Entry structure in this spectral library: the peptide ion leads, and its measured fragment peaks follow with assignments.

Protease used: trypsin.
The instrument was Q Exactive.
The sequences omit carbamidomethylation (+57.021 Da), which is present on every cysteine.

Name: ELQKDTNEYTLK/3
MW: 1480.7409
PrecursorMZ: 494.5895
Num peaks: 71
101.0700 31 imm(Q)
101.1080 3 imm(K)
102.0556 29 a(1)
110.0719 18
119.0496 2
120.0812 8
124.2722 2
129.0667 14
129.1027 100 y(1)-H2O
130.0866 45 y(1)-NH3
136.0761 59 imm(Y)
141.0657 10
147.1132 58 y(1)
158.0928 3
170.1176 2
171.0769 3
175.1192 10
185.1294 2
187.1446 22
197.1289 90
199.0715 3
201.1234 5
202.0876 2
215.1394 34 a(2)
216.0986 3 internal TN
222.1233 5
225.1232 13 b(2)-H2O
226.0813 2 internal NE-H2O
237.1246 2 internal YT-CO
239.1504 9
240.1346 24
241.6920 2
242.1501 4 internal LQ
242.1877 5 y(2)-H2O
244.0940 2 internal NE
244.1279 4 internal KD
247.1088 6 internal YT-H2O
257.1607 3 internal QK
260.1977 26 y(2)
265.1183 5 internal YT
272.1247 2
317.2168 2
327.0981 2
337.1523 4
343.2358 3 y(3)-H2O
353.1818 10 b(3)-H2O
355.1616 10
361.2458 32 y(3)
372.1852 3
376.1509 4 internal EYT-H2O
394.1595 2 internal EYT
428.2131 3
434.7054 3
442.7313 5
506.2935 4 y(4)-H2O
521.2424 2
524.3104 16 y(4)
553.2354 2
575.3167 4
579.2792 6
587.2140 3
596.3038 13 b(5)-H2O
611.3073 4 y(10)-H2O²⁺
635.3418 5 y(5)-H2O
646.3489 6
653.3499 8 y(5)
697.3458 3 b(6)-H2O
767.3809 5
965.4622 4 y(8)-H2O
983.4761 5 y(8)
1043.7686 3
Assignment confidence: 0.99

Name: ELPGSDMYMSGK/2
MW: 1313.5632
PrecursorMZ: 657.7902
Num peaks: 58
101.1071 2 imm(K)
102.0553 12 a(1)
104.0531 8 imm(M)
104.9834 2
120.0806 11
127.0871 16 internal PG-CO
129.1024 38 y(1)-H2O
130.0860 13 y(1)-NH3
136.0757 18 imm(Y)
141.0658 3
144.1253 2
147.1128 25 y(1)
155.0816 29 internal PG
170.1170 3
172.1080 3
175.1188 2
186.1233 12 y(2)-H2O
187.1086 2 y(2)-NH3
197.1288 23
201.6221 2
204.1340 28 y(2)
215.1392 100 a(2)
225.1224 2 b(2)-H2O
227.1027 2
242.1135 11 internal PGS
243.1347 5 b(2)
260.0861 3 internal GSD
267.1161 3 internal MY-CO
291.1663 45 y(3)
295.1112 5 internal MY
311.1357 8
315.1300 2
334.1071 5 internal SDM
339.1292 6
357.1398 42 internal PGSD
364.1355 3
412.1812 11
422.2090 23 y(4)
443.9838 7
488.1813 9 internal PGSDM
502.7770 3
527.7212 6 y(10)-H2O²⁺
554.1903 3
585.2710 24 y(5)
594.3096 3
623.2460 16
633.2407 4
651.2443 8 internal PGSDMY
706.2831 3
716.3070 16 y(6)
724.3539 3
831.3500 4 y(7)
910.3553 4
918.3748 13 y(8)
975.3907 68 y(9)
977.3845 5
1072.4414 63 y(10)
1276.3386 4
Assignment confidence: 0.99

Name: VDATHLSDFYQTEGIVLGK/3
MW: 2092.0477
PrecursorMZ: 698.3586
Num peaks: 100
101.0700 12 imm(Q)
105.0663 3
110.0719 7 imm(H)
119.0496 3
120.0814 66 imm(F)
129.1027 9 y(1)-H2O
130.0867 5 y(1)-NH3
136.0761 62 imm(Y)
141.1030 3
143.1183 4
147.1131 8 y(1)
157.1339 8
158.0928 8
169.0975 7
171.1129 4
175.1194 18
181.0611 6
185.1652 4
187.1078 3 a(2)
198.0871 4
199.1810 27
201.1234 4
204.1347 13 y(2)
212.1031 3
214.1188 3
217.0988 11
227.1757 27
228.1344 3
234.1246 8
240.0977 3
245.0932 10
246.1808 3
249.1615 3
254.1503 3
262.0868 11
262.1190 56
270.1814 4 internal GIV
273.1196 5
278.1142 5
286.1404 13 b(3)
299.1717 3
305.1616 7
317.2194 11 y(3)
322.1871 5
327.2040 3
333.1560 35
342.6926 3
344.1960 2
345.1409 5
356.2317 2
357.2134 3
361.1550 5
371.1678 6
374.2411 3
375.1690 4
378.2085 4
384.1893 5
401.2225 9
416.2879 4 y(4)
419.2031 7
430.1752 4
431.1900 4
436.2336 9
440.2878 4
441.2107 8
474.2364 7
488.2540 3
496.2554 3 a(5)
503.2863 3
511.2537 4
512.2416 4
523.3220 3
524.2466 7 b(5)
570.3004 4
582.2662 4
586.3926 4 y(6)
587.3223 23
590.3173 11
599.2947 32
625.3019 2
637.3271 4 b(6)
703.3973 5
712.3793 53
755.4102 4
801.3549 4
804.4512 8
805.4359 5
827.4033 22
839.3939 8 b(8)
867.4026 4
884.4297 100
951.5206 22
958.4633 2 a(9)
986.4623 12 b(9)
997.5159 32
1027.5176 9
1068.5444 3
1125.5648 16
1135.6287 4
1337.7188 3
Assignment confidence: 0.99